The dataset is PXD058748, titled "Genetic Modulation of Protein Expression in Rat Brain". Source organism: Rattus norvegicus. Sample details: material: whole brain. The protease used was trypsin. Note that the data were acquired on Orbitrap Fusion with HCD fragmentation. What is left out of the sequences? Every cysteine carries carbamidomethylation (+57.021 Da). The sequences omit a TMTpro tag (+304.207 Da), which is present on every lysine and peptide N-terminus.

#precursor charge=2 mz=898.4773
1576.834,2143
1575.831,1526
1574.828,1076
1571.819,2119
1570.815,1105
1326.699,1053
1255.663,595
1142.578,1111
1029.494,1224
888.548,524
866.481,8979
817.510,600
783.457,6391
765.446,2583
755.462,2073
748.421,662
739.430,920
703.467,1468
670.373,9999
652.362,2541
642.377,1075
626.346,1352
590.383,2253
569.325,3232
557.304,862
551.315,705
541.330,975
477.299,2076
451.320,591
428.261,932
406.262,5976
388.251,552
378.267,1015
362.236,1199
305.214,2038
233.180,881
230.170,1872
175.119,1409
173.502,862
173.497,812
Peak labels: 175.119 = y1, 406.262 = b1, 477.299 = b2, 590.383 = b3, 703.467 = b4, 817.510 = b5, 888.548 = b6, 428.261 = y4-CH4SO, 557.304 = y5-CH4SO, 1029.494 = y10-CH4SO, 1142.578 = y11-CH4SO, 1255.663 = y12-CH4SO, 1326.699 = y13-CH4SO, 378.267 = a1, 866.481 = prec-CH4SO++, 305.214 = cleaved tag
ID: TALINATGEEVAM(+15.99)R
Est. probability: 99%
Mods: oxidation on M13
Monoisotopic mass: 1794.9470 Da
Mass error: -3.9 ppm
Intensity explained: 40%
Cleavages seen: 7 of 13
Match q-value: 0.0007
Order not fixed by the main ion series: T7-M13